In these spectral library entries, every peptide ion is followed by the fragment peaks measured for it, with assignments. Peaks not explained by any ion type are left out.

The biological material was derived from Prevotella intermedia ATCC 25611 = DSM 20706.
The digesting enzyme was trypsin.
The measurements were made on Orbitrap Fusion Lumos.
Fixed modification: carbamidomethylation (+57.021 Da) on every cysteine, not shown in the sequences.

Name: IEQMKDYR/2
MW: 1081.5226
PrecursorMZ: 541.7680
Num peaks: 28
84.045 3 imm E-H2O
84.081 2 imm K-NH3
86.097 30 imm L/I
101.071 13 imm Q
102.055 3 imm E
175.120 8 y1
215.140 27 a2
240.099 3 internal EQ-H2O
243.135 17 b2
258.110 4 internal EQ
321.158 2 y2-NH3
338.185 100 y2
371.195 14 b3
411.703 12 y6-H2O++
412.200 15 y6-NH3++
420.708 5 y6++
453.212 10 y3
476.224 13 y7-H2O++
485.229 14 y7++
503.234 3 internal QMKD
581.308 14 y4
712.350 22 y5
727.355 2 b6-H2O
745.360 13 b6
822.399 3 y6-H2O
823.386 7 y6-NH3
840.409 28 y6
969.452 12 y7
Match probability: 0.99

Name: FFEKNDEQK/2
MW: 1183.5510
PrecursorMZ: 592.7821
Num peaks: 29
120.080 91 imm F
129.102 37 y1-H2O
130.086 11 y1-NH3
147.113 27 y1
249.123 5 internal FE-CO
257.161 11 y2-H2O
258.145 21 y2-NH3
267.149 100 a2
275.171 15 y2
277.118 7 internal FE
295.144 38 b2
381.193 7 y6++
386.203 13 y3-H2O
404.214 9 y3
424.186 8 b3
436.709 13 y7-H2O++
445.714 15 y7++
487.215 7 internal EKND
510.735 4 y8-NH3++
583.779 6 prec-H2O++
616.258 11 y5-NH3
633.283 33 y5
761.378 45 y6
781.350 13 b6
872.410 16 y7-H2O
873.401 14 y7-NH3
890.420 79 y7
910.393 19 b7
1037.488 15 y8
Match probability: 0.99

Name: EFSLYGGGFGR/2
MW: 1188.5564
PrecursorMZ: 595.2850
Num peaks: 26
86.096 13 imm L/I
102.055 2 a1
120.081 10 imm F
136.076 10 imm Y
158.092 2 y1-NH3
173.128 9 internal SL-CO
175.119 4 y1
201.123 4 internal SL
215.114 2 y2-NH3
232.141 4 y2
249.124 45 a2
259.108 14 b2-H2O
277.118 13 b2
346.140 30 b3-H2O
357.172 2 y7++
364.151 11 b3
379.209 2 y3
436.231 5 y4
459.224 6 b4-H2O
493.252 15 y5
533.248 4 y6-NH3
550.274 100 y6
696.313 3 y7-NH3
713.338 80 y7
826.421 14 y8
913.453 29 y9
Match probability: 0.99

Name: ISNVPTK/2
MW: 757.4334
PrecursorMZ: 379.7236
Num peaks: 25
70.065 3 imm P
72.080 1 imm V
84.080 4 imm K-NH3
86.096 100 imm L/I
87.055 5 imm N
129.102 8 y1-H2O
130.086 5 y1-NH3
147.113 15 y1
171.112 4 internal PT-CO
173.128 11 a2
183.112 2 b2-H2O
199.107 8 internal PT
201.123 4 b2
202.082 14 internal SN
230.150 3 y2-H2O
248.160 9 y2
301.150 4 internal SNV
315.166 2 b3
327.202 8 y3-H2O
345.213 83 y3
444.282 6 y4
541.298 2 y5-NH3
558.324 6 y5
627.347 1 y6-H2O
645.356 36 y6
Match probability: 0.99